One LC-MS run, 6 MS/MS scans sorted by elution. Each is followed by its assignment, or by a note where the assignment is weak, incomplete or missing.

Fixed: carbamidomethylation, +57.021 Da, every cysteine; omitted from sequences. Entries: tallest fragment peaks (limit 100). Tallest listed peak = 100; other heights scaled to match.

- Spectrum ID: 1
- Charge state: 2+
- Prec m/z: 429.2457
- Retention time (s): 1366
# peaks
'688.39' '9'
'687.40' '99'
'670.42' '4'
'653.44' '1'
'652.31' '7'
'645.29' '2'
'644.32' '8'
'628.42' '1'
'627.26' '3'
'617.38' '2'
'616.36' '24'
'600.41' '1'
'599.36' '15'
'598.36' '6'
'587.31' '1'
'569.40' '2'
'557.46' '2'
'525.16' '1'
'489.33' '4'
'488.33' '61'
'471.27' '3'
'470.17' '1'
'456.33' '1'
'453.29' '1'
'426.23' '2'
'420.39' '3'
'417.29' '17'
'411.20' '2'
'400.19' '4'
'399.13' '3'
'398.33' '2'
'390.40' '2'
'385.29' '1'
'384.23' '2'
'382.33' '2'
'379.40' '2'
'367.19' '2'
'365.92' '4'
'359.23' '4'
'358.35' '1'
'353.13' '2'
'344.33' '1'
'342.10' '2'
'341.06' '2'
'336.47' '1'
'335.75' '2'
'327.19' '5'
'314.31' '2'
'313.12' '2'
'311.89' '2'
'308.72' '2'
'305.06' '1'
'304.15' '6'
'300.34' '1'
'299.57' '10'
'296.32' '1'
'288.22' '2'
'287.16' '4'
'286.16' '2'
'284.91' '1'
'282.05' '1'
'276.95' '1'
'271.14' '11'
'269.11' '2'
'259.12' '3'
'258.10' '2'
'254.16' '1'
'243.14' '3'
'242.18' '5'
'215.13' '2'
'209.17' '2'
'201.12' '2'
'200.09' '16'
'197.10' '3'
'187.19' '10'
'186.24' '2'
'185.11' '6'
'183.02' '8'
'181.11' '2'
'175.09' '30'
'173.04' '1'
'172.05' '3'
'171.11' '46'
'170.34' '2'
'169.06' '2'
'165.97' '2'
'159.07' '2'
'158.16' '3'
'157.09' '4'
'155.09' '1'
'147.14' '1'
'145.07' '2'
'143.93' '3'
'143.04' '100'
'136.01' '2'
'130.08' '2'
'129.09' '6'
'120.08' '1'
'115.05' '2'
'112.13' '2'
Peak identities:
- 175.09: y1 +R
- 304.15: y2 +E
- 417.29: y3 +L
- 488.33: y4 +A
- 616.36: y5 +Q
- 687.40: y6 +A
- 171.11: b2 +AV
- 242.18: b3 +A
- 157.09: y1-H2O
- 286.16: y2-H2O
- 287.16: y2-NH3
- 400.19: y3-NH3
- 471.27: y4-NH3
- 598.36: y5-H2O
- 599.36: y5-NH3
- 670.42: y6-NH3
- 143.04: a2
- 489.33: y4 M+1
- 600.41: y5-NH3 M+1
- 617.38: y5 M+1
- 688.39: y6 M+1
Putative peptide: AVAQALER (90%)
Precursor neutral mass: 856.477 Da

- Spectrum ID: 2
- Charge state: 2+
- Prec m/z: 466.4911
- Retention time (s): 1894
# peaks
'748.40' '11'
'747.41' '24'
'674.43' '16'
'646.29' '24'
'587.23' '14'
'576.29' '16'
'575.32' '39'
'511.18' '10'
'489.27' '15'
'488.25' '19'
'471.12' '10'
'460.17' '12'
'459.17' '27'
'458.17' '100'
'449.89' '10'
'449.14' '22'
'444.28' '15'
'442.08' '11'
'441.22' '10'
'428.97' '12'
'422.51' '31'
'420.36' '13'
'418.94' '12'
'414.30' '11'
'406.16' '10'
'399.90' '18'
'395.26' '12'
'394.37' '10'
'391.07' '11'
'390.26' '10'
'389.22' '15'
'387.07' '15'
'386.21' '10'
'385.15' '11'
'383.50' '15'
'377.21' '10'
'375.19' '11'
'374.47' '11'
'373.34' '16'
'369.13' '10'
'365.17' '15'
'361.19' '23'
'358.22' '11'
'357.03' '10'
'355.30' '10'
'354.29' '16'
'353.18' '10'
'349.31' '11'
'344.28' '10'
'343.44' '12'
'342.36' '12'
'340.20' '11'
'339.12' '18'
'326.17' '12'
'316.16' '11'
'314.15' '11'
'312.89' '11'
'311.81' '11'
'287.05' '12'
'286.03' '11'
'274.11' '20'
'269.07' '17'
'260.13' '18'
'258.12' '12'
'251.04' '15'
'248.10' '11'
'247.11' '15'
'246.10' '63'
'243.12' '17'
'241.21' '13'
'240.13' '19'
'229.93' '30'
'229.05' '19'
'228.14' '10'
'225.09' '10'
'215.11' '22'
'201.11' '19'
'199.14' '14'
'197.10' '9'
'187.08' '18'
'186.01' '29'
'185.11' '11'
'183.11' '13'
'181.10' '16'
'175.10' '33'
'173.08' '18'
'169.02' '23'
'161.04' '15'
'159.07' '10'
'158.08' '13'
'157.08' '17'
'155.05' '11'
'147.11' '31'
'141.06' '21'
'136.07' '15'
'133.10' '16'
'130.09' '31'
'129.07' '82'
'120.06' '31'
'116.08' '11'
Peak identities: -
Putative peptide: none found
Precursor neutral mass: 930.968 Da

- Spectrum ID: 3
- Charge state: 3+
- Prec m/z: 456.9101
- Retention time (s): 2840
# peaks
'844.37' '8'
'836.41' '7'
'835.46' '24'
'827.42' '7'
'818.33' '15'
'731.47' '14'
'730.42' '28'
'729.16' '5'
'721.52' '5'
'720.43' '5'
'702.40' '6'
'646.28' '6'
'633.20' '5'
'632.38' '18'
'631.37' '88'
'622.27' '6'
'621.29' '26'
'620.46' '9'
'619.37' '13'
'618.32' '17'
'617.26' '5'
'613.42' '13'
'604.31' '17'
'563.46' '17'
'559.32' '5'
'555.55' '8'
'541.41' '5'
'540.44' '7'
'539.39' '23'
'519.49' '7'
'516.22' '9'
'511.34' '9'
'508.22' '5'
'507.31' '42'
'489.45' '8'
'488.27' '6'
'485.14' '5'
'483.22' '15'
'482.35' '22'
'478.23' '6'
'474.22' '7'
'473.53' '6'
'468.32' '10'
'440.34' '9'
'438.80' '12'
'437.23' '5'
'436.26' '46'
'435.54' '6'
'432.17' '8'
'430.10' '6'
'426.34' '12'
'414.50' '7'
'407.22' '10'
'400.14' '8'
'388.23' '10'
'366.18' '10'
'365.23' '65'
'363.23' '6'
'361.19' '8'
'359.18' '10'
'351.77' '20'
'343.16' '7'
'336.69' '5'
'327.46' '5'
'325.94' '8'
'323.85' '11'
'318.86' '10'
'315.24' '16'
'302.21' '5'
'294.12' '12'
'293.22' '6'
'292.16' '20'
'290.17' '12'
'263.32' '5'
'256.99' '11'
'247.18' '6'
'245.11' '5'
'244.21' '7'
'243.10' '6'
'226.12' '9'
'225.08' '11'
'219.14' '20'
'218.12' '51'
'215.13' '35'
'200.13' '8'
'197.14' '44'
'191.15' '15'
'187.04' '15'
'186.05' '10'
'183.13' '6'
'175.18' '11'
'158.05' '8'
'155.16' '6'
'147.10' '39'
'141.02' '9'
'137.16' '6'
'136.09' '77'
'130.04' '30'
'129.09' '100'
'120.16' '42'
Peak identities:
- 147.10: y1 +K
- 218.12: y2 +A
- 365.23: y3 +F
- 183.13: y3++
- 436.26: y4 +A
- 507.31: y5 +A
- 720.43: y7 +VN
- 361.19: y7++
- 835.46: y8 +D
- 482.35: y9++ +K
- 243.10: b2 +EL
- 129.09: y1-H2O
- 200.13: y2-H2O
- 388.23: b3-H2O
- 631.37: b5-H2O
- 730.42: b6-H2O
- 215.13: a2
- 621.29: y6 or a5
- 120.16: immonium F
- 136.09: immonium Y
- 366.18: y3 M+1
- 437.23: y4 M+1
- 508.22: y5 M+1
- 632.38: b5-H2O M+1
- 731.47: b6-H2O M+1
- 836.41: y8 M+1
Putative peptide: ELYKDVNAAFAK (99%)
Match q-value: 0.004 | Precursor neutral mass: 1367.708 Da

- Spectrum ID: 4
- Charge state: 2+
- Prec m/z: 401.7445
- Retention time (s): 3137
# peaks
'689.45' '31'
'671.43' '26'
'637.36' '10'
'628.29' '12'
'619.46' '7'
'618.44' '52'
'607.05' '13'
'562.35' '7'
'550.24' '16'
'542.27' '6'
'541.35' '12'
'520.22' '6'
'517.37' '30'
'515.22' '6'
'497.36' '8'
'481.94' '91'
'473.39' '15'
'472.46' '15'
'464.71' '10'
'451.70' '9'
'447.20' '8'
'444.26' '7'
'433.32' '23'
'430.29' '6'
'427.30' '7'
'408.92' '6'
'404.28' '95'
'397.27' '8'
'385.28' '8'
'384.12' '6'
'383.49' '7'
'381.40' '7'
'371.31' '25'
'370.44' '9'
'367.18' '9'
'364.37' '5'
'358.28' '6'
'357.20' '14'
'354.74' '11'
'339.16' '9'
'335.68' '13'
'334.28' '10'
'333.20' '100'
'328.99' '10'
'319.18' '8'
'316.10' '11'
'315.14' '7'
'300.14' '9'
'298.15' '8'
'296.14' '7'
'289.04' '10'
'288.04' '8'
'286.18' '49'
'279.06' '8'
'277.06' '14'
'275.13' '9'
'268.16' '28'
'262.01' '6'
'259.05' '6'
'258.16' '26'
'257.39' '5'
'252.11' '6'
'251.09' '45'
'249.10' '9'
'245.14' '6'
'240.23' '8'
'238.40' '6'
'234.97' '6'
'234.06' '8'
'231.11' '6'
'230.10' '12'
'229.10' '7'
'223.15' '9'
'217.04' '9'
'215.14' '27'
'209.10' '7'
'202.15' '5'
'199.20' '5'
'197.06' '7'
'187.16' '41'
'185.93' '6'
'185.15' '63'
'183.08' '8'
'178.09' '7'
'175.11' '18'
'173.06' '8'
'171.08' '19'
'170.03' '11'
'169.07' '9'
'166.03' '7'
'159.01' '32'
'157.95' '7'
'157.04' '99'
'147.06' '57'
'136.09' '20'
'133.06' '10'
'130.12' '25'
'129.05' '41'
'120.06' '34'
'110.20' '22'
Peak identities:
- 147.06: y1 +K
- 333.20: y2 +W
- 404.28: y3 +A
- 517.37: y4 +I
- 618.44: y5 +T
- 689.45: y6 +A
- 185.15: b2 +LA
- 286.18: b3 +T
- 129.05: y1-H2O
- 671.43: y6-H2O
- 268.16: b3-H2O
- 157.04: a2
- 258.16: a3
- 159.01: immonium W
- 619.46: y5 M+1
Putative peptide: LATIAWK (95%)
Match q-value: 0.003 | Precursor neutral mass: 801.474 Da

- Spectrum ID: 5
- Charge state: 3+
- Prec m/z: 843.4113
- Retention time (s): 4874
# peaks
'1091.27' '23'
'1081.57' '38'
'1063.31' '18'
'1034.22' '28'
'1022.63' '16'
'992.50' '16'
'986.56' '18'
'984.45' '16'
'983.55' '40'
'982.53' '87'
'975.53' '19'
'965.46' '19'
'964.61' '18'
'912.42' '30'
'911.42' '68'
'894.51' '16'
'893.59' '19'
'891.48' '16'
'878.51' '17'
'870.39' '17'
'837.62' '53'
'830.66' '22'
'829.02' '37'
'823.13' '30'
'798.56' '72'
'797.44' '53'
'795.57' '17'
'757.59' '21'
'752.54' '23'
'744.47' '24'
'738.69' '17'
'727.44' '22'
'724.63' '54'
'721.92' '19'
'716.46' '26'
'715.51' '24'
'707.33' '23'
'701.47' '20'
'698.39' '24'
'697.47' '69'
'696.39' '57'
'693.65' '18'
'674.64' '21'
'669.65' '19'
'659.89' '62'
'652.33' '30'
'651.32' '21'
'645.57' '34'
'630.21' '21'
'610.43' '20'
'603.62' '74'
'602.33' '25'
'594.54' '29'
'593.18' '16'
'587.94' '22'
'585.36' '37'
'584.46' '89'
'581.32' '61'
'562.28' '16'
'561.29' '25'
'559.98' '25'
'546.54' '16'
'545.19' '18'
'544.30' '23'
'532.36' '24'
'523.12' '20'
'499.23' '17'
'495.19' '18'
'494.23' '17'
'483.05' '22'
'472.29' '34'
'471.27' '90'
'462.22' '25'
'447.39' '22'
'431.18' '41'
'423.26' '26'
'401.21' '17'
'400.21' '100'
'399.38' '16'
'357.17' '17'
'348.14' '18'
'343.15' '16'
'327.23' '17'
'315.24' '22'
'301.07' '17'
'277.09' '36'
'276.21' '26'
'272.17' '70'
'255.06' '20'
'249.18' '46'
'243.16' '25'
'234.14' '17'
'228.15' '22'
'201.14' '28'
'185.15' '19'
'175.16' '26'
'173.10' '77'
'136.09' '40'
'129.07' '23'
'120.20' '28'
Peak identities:
- 175.16: y1 +R
- 276.21: y2 +T
- 423.26: y3 +F
- 494.23: y4 +A
- 581.32: y5 +S
- 696.39: y6 +D
- 797.44: y7 +T
- 399.38: y7++
- 911.42: y8 +N
- 982.53: y9 +A
- 1081.57: y10 +V
- 1034.22: y18++
- 201.14: b2 +SL
- 315.24: b3 +N
- 462.22: b4 +F
- 561.29: b5 +V
- 992.50: b8 +CRD
- 546.54: b9++ +V
- 659.89: b11++ +NL
- 724.63: b12++ +E
- 544.30: b5-NH3
- 173.10: a2
- 603.62: y16+++ or b10++
- 965.46: y9-NH3 or b17-H2O++
- 837.62: precursor-H2O+++
- 120.20: immonium F
- 912.42: y8 M+1
- 983.55: y9 M+1
Putative peptide: SLNFVCRDVNLEVANTDSAFTR (99%)
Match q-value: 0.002 | Precursor neutral mass: 2527.212 Da

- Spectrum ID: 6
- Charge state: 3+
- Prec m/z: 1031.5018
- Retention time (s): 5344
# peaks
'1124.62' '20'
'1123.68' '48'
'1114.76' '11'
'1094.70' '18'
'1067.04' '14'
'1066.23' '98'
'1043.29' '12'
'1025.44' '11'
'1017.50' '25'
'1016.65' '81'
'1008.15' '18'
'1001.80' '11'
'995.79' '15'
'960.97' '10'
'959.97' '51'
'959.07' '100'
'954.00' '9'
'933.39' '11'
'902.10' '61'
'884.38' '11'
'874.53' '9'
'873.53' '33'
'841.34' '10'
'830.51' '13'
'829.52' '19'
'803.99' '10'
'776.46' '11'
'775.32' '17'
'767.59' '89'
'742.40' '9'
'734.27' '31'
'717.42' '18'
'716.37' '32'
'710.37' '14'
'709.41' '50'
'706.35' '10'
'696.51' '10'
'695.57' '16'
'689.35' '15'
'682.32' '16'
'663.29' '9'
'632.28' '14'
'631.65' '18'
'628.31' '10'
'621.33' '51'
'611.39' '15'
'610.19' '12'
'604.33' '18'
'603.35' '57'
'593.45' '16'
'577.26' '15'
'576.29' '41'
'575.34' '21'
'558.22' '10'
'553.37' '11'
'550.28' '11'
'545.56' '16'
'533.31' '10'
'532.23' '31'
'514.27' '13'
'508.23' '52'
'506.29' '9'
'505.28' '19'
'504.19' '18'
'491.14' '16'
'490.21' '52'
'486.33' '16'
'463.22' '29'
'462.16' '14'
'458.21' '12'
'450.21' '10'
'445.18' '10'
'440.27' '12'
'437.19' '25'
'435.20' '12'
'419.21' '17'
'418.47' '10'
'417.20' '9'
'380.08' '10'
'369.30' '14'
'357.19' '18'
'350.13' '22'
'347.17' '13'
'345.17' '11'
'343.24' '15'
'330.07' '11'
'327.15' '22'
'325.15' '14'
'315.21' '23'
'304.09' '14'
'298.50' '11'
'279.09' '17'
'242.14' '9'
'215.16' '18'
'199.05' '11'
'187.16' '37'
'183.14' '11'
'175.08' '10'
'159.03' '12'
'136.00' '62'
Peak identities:
- 175.08: y1 +R
- 709.41: y6
- 767.59: y14++
- 873.53: y16++ +PD
- 902.10: y17++ +G
- 959.07: y18++ +N
- 1016.65: y19++ +D
- 1066.23: y20++ +V
- 1123.68: y21++ +D
- 159.03: b2 +GT
- 437.19: b4 +YD
- 508.23: b5 +A
- 621.33: b6 +I
- 734.27: b7 +L
- 419.21: b4-H2O
- 490.21: b5-H2O
- 716.37: b7-H2O
- 829.52: b8-H2O
- 706.35: a7
- 136.00: immonium Y
- 491.14: b5-H2O M+1
- 710.37: y6 M+1
- 717.42: b7-H2O M+1
- 830.51: b8-H2O M+1
Putative peptide: GTYDAILLDVDNGPDGLTRPANDGLYSNR (99%)
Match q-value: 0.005 | Precursor neutral mass: 3091.484 Da

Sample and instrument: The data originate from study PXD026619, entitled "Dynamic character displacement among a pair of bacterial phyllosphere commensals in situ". Organisms in this study: Rhizobium sp. Leaf68 and Sphingomonas sp. Leaf257. Two leaf commensal bacteria, Sphingomonas Leaf257 and Rhizobium Leaf68, were recovered from Arabidopsis phyllosphere after mono- or co-colonization and their proteomes compared. Growth on agar served as a reference to in planta conditions. The aim was to test whether co-occurrence shifts proteome allocation. The sample was digested using trypsin. Note that the data were acquired on Orbitrap Fusion with HCD fragmentation. Low-resolution MS/MS; allow 0.5 m/z on fragment masses.